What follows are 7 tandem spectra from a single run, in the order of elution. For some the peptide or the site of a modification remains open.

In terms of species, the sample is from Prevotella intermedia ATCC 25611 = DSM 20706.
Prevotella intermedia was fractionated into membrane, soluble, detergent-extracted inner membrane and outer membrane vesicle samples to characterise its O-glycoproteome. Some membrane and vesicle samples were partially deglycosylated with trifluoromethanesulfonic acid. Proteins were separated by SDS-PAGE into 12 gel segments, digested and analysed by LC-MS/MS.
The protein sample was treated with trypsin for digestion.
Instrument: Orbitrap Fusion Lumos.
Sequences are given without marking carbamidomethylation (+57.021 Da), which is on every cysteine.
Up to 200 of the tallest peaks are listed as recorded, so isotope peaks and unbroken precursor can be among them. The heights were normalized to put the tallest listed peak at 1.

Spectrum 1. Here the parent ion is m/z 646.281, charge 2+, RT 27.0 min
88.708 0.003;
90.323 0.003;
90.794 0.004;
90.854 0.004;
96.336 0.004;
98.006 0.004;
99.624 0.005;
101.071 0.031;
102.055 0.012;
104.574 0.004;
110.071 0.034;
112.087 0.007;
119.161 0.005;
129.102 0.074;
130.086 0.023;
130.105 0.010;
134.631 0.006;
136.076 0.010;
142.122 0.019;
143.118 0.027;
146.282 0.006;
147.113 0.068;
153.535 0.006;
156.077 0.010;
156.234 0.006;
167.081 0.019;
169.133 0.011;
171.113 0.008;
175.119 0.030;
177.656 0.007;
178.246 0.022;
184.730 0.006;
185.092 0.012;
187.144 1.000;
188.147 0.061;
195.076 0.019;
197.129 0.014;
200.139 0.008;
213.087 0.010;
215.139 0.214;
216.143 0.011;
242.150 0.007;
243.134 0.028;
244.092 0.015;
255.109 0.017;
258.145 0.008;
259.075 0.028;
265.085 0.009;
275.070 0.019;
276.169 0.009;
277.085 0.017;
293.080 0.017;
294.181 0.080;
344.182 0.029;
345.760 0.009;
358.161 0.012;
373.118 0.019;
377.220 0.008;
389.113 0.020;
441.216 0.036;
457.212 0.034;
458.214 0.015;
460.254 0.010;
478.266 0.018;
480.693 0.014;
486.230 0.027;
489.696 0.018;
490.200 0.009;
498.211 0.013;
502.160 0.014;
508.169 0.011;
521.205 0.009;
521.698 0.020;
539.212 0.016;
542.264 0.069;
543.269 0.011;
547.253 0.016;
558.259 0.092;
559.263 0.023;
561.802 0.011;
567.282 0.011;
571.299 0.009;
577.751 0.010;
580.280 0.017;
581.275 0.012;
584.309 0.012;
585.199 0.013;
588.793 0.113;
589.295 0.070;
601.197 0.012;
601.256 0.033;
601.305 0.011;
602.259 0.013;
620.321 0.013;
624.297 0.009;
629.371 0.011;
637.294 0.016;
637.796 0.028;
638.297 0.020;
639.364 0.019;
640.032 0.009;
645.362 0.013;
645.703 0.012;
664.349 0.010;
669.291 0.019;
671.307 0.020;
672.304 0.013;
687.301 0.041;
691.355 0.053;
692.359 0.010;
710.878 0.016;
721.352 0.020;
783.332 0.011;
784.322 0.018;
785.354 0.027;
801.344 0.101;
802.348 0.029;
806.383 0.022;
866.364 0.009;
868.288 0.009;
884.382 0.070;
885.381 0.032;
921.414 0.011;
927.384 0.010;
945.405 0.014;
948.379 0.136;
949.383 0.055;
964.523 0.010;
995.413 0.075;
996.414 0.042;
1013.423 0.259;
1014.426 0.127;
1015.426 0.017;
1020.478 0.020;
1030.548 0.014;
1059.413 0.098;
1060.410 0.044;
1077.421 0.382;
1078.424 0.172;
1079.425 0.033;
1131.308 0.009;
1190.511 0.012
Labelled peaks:
| m/z | ion |
|---|---|
| 102.055 | imm E |
| 129.102 | y(1)-18 |
| 130.086 | y(1)-17 |
| 130.105 | y(1)-18 iso1 |
| 147.113 | y(1) |
| 187.144 | a(2) |
| 188.147 | a(2) iso1 |
| 197.129 | b(2)-18 |
| 215.139 | b(2) |
| 216.143 | b(2) iso1 |
| 243.134 | internal-IE |
| 244.092 | internal-NE |
| 259.075 | internal-EM(+15.99)-18 |
| 265.085 | internal-TM(+31.99) |
| 276.169 | y(2)-18 |
| 277.085 | internal-EM(+15.99) |
| 294.181 | y(2) |
| 344.182 | b(3) |
| 457.212 | y(3) |
| 458.214 | y(3) iso1 |
| 508.169 | internal-NETM(+31.99) |
| 539.212 | y(8)(2+) |
| 558.259 | y(4) |
| 559.263 | y(4) iso1 |
| 669.291 | y(5)-18 |
| 687.301 | y(5) |
| 783.332 | y(6)-18 |
| 784.322 | y(6)-17 |
| 801.344 | y(6) |
| 802.348 | y(6) iso1 |
| 884.382 | y(7)-64 |
| 885.381 | y(7)-64 iso1 |
| 948.379 | y(7) |
| 949.383 | y(7) iso1 |
| 1013.423 | y(8)-64 |
| 1014.426 | y(8)-64 iso1 |
| 1015.426 | y(8)-64 iso2 |
| 1059.413 | y(8)-18 |
| 1060.410 | y(8)-18 iso1 |
| 1077.421 | y(8) |
| 1078.424 | y(8) iso1 |
| 1079.425 | y(8) iso2 |
| 1190.511 | y(9) |
Top candidate: TIEM(+15.99)NETM(+31.99)FK (confidence 90%)
Explained intensity: 68%

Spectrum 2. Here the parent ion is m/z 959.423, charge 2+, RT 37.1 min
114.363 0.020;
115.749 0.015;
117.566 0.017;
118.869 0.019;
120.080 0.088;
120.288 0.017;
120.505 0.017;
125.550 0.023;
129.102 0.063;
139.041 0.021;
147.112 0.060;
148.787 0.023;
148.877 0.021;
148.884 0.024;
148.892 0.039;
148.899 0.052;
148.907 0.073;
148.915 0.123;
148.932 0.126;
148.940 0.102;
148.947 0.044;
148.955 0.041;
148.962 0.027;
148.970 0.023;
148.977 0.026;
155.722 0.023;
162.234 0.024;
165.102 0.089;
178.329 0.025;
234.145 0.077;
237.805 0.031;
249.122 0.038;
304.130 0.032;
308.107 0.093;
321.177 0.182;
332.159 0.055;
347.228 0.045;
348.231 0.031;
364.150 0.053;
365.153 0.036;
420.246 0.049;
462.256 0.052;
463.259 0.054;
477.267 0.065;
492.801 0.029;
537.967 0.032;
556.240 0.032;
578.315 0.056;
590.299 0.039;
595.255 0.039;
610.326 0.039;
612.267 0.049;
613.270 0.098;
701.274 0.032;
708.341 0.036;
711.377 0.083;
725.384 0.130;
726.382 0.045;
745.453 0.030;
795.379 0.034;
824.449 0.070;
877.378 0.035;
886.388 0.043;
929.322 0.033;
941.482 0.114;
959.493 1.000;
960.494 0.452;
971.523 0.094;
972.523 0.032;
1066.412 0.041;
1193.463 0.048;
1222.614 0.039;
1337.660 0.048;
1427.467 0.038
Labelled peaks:
| m/z | ion |
|---|---|
| 120.080 | imm F |
| 129.102 | y(1)-18 |
| 147.112 | y(1) |
| 234.145 | y(2) |
| 308.107 | b(2) |
| 321.177 | y(3) |
| 420.246 | y(4) |
| 477.267 | y(5) |
| 578.315 | y(6) |
| 725.384 | y(7) |
| 726.382 | y(7) iso1 |
| 824.449 | y(8) |
| 877.378 | b(16)-18(2+) |
| 929.322 | b(8)-18 |
| 971.523 | y(9) |
| 972.523 | y(9) iso1 |
| 1193.463 | b(10) |
| 1222.614 | y(11) |
| 1337.660 | y(12) |
Top candidate: FCSADN(+0.98)NHFVFTGVSSK (confidence 85%); alternatively FCSADNN(+0.98)HFVFTGVSSK (confidence 10%)
Explained intensity: 26%

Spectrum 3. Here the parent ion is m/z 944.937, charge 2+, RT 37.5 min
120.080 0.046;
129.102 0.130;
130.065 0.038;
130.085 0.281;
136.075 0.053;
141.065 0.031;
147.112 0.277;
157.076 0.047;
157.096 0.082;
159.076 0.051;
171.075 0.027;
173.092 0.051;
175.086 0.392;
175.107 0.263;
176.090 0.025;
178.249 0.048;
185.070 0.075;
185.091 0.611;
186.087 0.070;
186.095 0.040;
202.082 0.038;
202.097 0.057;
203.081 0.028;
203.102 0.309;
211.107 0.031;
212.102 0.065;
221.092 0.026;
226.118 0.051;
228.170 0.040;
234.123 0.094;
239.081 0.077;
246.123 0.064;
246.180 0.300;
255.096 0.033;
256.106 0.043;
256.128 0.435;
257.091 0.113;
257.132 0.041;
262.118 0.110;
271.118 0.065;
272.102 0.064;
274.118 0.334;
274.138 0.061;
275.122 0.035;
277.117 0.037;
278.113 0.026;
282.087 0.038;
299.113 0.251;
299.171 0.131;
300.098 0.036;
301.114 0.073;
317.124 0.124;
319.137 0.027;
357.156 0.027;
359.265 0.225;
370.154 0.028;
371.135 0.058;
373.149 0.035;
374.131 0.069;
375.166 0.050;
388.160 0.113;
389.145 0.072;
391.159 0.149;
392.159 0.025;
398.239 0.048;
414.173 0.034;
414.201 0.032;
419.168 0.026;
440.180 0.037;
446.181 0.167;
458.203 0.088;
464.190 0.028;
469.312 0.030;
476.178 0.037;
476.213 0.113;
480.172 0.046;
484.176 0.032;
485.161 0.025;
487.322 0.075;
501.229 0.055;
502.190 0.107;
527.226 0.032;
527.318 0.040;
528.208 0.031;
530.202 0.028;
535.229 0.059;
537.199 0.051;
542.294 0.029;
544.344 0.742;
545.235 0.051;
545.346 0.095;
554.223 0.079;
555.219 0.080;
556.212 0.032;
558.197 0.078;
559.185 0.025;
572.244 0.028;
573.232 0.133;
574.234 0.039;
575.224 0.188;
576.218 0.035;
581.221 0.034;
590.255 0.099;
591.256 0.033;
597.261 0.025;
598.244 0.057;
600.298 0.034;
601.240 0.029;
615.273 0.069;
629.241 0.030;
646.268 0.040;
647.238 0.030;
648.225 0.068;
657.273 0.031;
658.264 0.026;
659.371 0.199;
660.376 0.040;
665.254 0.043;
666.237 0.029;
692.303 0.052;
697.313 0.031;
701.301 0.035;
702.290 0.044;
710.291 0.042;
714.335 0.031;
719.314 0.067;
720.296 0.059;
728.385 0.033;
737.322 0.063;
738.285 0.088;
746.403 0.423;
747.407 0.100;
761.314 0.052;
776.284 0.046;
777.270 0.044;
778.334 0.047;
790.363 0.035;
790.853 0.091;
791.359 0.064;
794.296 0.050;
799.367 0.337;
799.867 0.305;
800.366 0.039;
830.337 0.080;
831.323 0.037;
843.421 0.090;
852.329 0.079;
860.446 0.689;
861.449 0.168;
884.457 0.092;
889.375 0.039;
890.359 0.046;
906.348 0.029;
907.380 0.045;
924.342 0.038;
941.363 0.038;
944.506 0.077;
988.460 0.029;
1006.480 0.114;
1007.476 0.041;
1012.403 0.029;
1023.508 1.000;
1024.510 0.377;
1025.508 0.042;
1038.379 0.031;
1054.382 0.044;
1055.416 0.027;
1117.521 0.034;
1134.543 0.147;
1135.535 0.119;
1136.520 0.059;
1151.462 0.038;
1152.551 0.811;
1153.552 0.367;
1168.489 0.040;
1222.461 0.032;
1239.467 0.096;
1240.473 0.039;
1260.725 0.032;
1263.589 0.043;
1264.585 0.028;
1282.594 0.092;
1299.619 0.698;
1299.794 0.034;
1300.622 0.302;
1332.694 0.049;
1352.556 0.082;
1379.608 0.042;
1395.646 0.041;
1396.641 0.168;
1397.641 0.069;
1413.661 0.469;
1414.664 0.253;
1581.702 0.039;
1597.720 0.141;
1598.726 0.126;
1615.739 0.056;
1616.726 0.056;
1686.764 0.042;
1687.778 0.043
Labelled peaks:
| m/z | ion |
|---|---|
| 120.080 | imm F |
| 129.102 | y(1)-18 |
| 130.085 | y(1)-17 |
| 136.075 | imm Y |
| 147.112 | y(1) |
| 173.092 | internal-TA |
| 175.107 | a(2) |
| 185.091 | b(2)-18 |
| 186.087 | internal-GQ |
| 186.095 | b(2)-18 iso1 |
| 202.082 | internal-NS |
| 203.102 | b(2) |
| 228.170 | y(2)-18 |
| 234.123 | internal-NF-28 |
| 246.123 | internal-AW(+15.99)-28 |
| 246.180 | y(2) |
| 256.128 | b(3)-18 |
| 257.132 | b(3)-18 iso1 |
| 262.118 | internal-NF |
| 274.118 | internal-AW(+15.99) |
| 274.138 | b(3) |
| 275.122 | internal-AW(+15.99) iso1 |
| 277.117 | internal-FE |
| 278.113 | internal-YN |
| 299.171 | internal-GQL |
| 301.114 | internal-DGQ |
| 317.124 | internal-W(+15.99)N |
| 357.156 | internal-TAW(+15.99)-18 |
| 359.265 | y(3) |
| 373.149 | internal-NFE-18 |
| 374.131 | internal-NSDG |
| 375.166 | internal-TAW(+15.99) |
| 388.160 | internal-AW(+15.99)N |
| 391.159 | internal-NFE |
| 392.159 | internal-NFE iso1 |
| 398.239 | internal-GQLV |
| 440.180 | internal-FEY |
| 458.203 | b(4)-18 |
| 464.190 | internal-W(+15.99)NF |
| 469.312 | y(4)-18 |
| 476.213 | b(4) |
| 480.172 | internal-YNSD |
| 487.322 | y(4) |
| 527.318 | y(5)-17 |
| 535.229 | internal-AW(+15.99)NF |
| 544.344 | y(5) |
| 545.346 | y(5) iso1 |
| 554.223 | internal-NFEY |
| 572.244 | b(5)-18 |
| 573.232 | b(5)-17 |
| 574.234 | b(5)-17 iso1 |
| 590.255 | b(5) |
| 591.256 | b(5) iso1 |
| 659.371 | y(6) |
| 660.376 | y(6) iso1 |
| 719.314 | b(6)-18 |
| 720.296 | b(6)-17 |
| 728.385 | y(7)-18 |
| 737.322 | b(6) |
| 746.403 | y(7) |
| 747.407 | y(7) iso1 |
| 799.367 | y(13)-18(2+) |
| 799.867 | y(13)-18(2+) iso1 |
| 800.366 | y(13)-18(2+) iso2 |
| 843.421 | y(8)-17 |
| 860.446 | y(8) |
| 861.449 | y(8) iso1 |
| 1006.480 | y(9)-17 |
| 1007.476 | y(9)-17 iso1 |
| 1012.403 | b(8)-17 |
| 1023.508 | y(9) |
| 1024.510 | y(9) iso1 |
| 1025.508 | y(9) iso2 |
| 1134.543 | y(10)-18 |
| 1152.551 | y(10) |
| 1153.552 | y(10) iso1 |
| 1282.594 | y(11)-17 |
| 1299.619 | y(11) |
| 1300.622 | y(11) iso1 |
| 1395.646 | y(12)-18 |
| 1396.641 | y(12)-17 |
| 1397.641 | y(12)-17 iso1 |
| 1413.661 | y(12) |
| 1414.664 | y(12) iso1 |
| 1597.720 | y(13)-18 |
| 1598.726 | y(13)-18 iso1 |
| 1615.739 | y(13) |
| 1686.764 | y(14) |
| 1687.778 | y(14) iso1 |
Top candidate: TTAW(+15.99)NFEYNSDGQLVK (confidence 90%)
Explained intensity: 71%

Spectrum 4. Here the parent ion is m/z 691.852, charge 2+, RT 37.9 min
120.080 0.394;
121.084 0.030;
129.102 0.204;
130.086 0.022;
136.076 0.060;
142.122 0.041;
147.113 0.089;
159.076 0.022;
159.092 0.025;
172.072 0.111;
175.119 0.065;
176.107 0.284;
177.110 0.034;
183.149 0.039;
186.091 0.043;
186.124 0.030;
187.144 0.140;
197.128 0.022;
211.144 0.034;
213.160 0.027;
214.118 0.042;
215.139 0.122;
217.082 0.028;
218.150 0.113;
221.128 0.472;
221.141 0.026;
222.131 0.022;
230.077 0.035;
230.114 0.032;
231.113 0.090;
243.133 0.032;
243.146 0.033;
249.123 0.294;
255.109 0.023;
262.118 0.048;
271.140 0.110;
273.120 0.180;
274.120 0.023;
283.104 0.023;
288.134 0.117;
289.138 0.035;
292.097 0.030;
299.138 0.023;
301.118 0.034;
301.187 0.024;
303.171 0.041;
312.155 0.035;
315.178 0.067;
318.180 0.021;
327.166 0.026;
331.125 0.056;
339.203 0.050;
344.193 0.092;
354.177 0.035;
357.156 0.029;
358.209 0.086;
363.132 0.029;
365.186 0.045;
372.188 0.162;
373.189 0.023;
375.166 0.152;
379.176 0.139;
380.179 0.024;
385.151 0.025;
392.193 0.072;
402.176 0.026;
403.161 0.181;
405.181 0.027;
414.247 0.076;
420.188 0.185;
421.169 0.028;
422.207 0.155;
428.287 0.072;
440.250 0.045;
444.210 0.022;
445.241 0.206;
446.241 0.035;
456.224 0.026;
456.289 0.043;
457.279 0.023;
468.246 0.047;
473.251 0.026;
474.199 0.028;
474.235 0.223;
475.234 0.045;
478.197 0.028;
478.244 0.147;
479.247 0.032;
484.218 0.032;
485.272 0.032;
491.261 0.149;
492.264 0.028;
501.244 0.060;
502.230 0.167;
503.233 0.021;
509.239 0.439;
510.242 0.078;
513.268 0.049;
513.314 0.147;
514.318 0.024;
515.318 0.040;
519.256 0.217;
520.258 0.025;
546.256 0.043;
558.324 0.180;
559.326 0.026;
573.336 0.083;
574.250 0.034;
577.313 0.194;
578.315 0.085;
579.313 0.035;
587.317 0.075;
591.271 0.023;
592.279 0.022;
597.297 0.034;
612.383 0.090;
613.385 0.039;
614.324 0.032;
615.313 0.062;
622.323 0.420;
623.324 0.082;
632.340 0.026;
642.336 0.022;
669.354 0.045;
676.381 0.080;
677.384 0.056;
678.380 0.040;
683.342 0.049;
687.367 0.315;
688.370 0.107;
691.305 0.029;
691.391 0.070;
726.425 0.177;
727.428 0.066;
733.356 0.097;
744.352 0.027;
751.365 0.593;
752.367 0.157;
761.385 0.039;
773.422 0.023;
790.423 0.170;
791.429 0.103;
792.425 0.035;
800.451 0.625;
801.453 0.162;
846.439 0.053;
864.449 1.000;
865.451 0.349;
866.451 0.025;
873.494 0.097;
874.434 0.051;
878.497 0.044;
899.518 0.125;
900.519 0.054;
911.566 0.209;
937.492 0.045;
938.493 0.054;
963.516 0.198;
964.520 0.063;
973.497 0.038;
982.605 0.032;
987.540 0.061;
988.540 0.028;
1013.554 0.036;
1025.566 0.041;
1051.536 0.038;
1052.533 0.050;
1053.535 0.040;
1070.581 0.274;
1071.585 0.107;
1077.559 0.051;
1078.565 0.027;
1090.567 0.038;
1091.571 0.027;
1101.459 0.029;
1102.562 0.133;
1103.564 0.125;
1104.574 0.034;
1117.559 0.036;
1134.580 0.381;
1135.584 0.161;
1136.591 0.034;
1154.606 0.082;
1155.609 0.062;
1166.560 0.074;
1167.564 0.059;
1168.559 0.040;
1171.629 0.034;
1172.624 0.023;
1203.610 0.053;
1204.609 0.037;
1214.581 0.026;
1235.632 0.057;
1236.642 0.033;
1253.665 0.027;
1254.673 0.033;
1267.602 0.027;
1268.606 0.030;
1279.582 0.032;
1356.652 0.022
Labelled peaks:
| m/z | ion |
|---|---|
| 120.080 | imm F |
| 121.084 | imm F iso1 |
| 175.119 | y(1) |
| 187.144 | a(2) |
| 197.128 | b(2)-18 |
| 215.139 | b(2) |
| 312.155 | b(3)-18 |
| 315.178 | y(3)-64 |
| 379.176 | y(3) |
| 380.179 | y(3) iso1 |
| 414.247 | y(4)-64 |
| 444.210 | b(4) |
| 478.244 | y(4) |
| 479.247 | y(4) iso1 |
| 513.314 | y(5)-64 |
| 514.318 | y(5)-64 iso1 |
| 515.318 | y(5)-64 iso2 |
| 574.250 | b(5)-17 |
| 577.313 | y(5) |
| 578.315 | y(5) iso1 |
| 579.313 | y(5) iso2 |
| 591.271 | b(5) |
| 592.279 | b(5) iso1 |
| 612.383 | y(6)-64 |
| 613.385 | y(6)-64 iso1 |
| 676.381 | y(6) |
| 677.384 | y(6) iso1 |
| 726.425 | y(7)-64 |
| 727.428 | y(7)-64 iso1 |
| 790.423 | y(7) |
| 791.429 | y(7) iso1 |
| 792.425 | y(7) iso2 |
| 873.494 | y(8)-64 |
| 937.492 | y(8) |
| 938.493 | y(8) iso1 |
| 987.540 | y(9)-64 |
| 988.540 | y(9)-64 iso1 |
| 1051.536 | y(9) |
| 1052.533 | y(9) iso1 |
| 1053.535 | y(9) iso2 |
| 1102.562 | y(10)-64 |
| 1103.564 | y(10)-64 iso1 |
| 1104.574 | y(10)-64 iso2 |
| 1166.560 | y(10) |
| 1167.564 | y(10) iso1 |
| 1168.559 | y(10) iso2 |
| 1203.610 | y(11)-64 |
| 1204.609 | y(11)-64 iso1 |
| 1267.602 | y(11) |
| 1268.606 | y(11) iso1 |
Top candidate: ITDNFNVVVGM(+15.99)R via the M+2 peak (confidence 90%)
Explained intensity: 21%

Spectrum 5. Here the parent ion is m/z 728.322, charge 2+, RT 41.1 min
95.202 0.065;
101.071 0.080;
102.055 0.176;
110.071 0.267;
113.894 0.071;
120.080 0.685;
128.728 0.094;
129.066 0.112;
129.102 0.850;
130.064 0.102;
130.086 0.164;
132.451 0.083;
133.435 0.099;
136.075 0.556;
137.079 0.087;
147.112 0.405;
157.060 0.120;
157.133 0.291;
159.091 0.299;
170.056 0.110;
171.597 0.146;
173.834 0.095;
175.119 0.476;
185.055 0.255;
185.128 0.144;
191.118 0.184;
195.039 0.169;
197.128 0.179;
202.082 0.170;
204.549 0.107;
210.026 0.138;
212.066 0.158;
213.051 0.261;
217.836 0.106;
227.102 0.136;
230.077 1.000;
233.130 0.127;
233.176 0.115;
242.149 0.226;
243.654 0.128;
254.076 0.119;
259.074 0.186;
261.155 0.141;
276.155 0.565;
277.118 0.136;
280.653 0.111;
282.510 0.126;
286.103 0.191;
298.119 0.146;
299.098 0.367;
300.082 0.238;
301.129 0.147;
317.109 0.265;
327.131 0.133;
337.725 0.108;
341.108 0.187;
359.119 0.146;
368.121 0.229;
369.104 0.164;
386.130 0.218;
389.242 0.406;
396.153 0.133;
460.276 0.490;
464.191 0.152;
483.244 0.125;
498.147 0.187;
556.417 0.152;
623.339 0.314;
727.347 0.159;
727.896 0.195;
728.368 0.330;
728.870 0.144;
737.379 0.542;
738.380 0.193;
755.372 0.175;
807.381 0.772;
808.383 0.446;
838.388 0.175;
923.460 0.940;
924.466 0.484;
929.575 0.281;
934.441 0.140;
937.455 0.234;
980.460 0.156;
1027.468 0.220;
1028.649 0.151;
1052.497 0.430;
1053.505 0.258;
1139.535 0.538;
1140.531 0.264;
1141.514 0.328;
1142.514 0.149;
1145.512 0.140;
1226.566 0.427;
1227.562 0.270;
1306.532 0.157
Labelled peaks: none
Top candidate: no reliable match

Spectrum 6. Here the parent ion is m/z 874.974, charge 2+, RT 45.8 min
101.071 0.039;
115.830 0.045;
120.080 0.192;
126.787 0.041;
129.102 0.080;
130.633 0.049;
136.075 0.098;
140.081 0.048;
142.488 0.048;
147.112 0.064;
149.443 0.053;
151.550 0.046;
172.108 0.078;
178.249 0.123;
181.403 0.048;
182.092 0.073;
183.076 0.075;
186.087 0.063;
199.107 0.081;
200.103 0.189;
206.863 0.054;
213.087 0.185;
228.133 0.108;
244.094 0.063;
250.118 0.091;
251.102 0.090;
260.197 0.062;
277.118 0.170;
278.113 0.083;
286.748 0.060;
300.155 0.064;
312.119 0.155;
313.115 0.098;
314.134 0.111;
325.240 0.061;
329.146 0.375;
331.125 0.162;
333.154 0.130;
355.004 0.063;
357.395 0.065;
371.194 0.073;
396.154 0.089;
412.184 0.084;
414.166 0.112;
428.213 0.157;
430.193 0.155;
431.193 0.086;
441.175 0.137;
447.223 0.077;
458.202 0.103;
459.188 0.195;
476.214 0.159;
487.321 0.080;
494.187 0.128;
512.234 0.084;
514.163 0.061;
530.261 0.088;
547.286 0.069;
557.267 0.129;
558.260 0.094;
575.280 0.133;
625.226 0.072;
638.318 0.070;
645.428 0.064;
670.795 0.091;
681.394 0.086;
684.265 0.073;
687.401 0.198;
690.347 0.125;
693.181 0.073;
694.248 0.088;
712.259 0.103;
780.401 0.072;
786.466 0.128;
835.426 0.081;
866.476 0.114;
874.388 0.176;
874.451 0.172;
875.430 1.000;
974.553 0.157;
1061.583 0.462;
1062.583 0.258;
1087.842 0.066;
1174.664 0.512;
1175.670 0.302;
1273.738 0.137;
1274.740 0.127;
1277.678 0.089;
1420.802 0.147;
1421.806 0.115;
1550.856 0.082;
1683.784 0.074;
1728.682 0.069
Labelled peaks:
| m/z | ion |
|---|---|
| 101.071 | a(1) |
| 120.080 | imm F |
| 129.102 | y(1)-18 |
| 147.112 | y(1) |
| 172.108 | a(2) |
| 182.092 | b(2)-18 |
| 183.076 | b(2)-17 |
| 200.103 | b(2) |
| 228.133 | internal-QV |
| 260.197 | y(2) |
| 277.118 | internal-EF |
| 300.155 | internal-VGE(+14.02) |
| 312.119 | b(3)-17 |
| 329.146 | b(3) |
| 371.194 | internal-E(+14.02)QV |
| 428.213 | internal-VGE(+14.02)Q |
| 447.223 | internal-AEFV |
| 458.202 | b(4)-18 |
| 459.188 | b(4)-17 |
| 476.214 | b(4) |
| 487.321 | y(4) |
| 547.286 | a(5) |
| 557.267 | b(5)-18 |
| 558.260 | b(5)-17 |
| 575.280 | b(5) |
| 687.401 | y(6) |
| 786.466 | y(7) |
| 974.553 | y(9) |
| 1061.583 | y(10) |
| 1062.583 | y(10) iso1 |
| 1174.664 | y(11) |
| 1175.670 | y(11) iso1 |
| 1273.738 | y(12) |
| 1274.740 | y(12) iso1 |
| 1420.802 | y(13) |
| 1421.806 | y(13) iso1 |
Top candidate: QAEFVISSTVGE(+14.02)QVIK (confidence 85%)
Explained intensity: 48%

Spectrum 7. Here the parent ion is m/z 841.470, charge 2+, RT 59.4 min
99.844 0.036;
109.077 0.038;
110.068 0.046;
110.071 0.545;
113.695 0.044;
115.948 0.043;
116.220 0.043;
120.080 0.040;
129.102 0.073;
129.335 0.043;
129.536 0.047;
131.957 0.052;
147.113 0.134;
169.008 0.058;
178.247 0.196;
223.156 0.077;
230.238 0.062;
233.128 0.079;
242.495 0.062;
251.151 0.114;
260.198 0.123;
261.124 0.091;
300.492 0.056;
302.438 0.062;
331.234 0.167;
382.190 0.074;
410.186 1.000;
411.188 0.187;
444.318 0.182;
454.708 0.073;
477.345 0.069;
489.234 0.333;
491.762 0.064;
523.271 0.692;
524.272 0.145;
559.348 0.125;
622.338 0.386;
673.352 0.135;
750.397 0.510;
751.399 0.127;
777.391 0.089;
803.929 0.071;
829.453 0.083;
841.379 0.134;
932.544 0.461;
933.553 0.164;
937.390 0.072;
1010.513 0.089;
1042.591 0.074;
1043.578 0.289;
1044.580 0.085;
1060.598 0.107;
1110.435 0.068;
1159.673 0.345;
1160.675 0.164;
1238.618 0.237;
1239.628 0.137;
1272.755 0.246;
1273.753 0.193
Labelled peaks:
| m/z | ion |
|---|---|
| 110.071 | imm H |
| 129.102 | y(1)-18 |
| 147.113 | y(1) |
| 223.156 | internal-IH-28 |
| 233.128 | internal-PY-28 |
| 251.151 | internal-IH |
| 260.198 | y(2) |
| 261.124 | internal-PY |
| 331.234 | y(3) |
| 382.190 | a(3) |
| 410.186 | b(3) |
| 411.188 | b(3) iso1 |
| 444.318 | y(4) |
| 489.234 | internal-PYID |
| 523.271 | b(4) |
| 524.272 | b(4) iso1 |
| 559.348 | y(5) |
| 622.338 | b(5) |
| 673.352 | internal-PYIDIA |
| 750.397 | b(6) |
| 751.399 | b(6) iso1 |
| 932.544 | y(8) |
| 933.553 | y(8) iso1 |
| 1010.513 | b(8) |
| 1042.591 | y(9)-18 |
| 1043.578 | y(9)-17 |
| 1044.580 | y(9)-17 iso1 |
| 1060.598 | y(9) |
| 1159.673 | y(10) |
| 1160.675 | y(10) iso1 |
| 1238.618 | b(10) |
| 1239.628 | b(10) iso1 |
| 1272.755 | y(11) |
| 1273.753 | y(11) iso1 |
Top candidate: (+27.99)-MIHLVQPYIDIALK (confidence 85%)
Explained intensity: 83%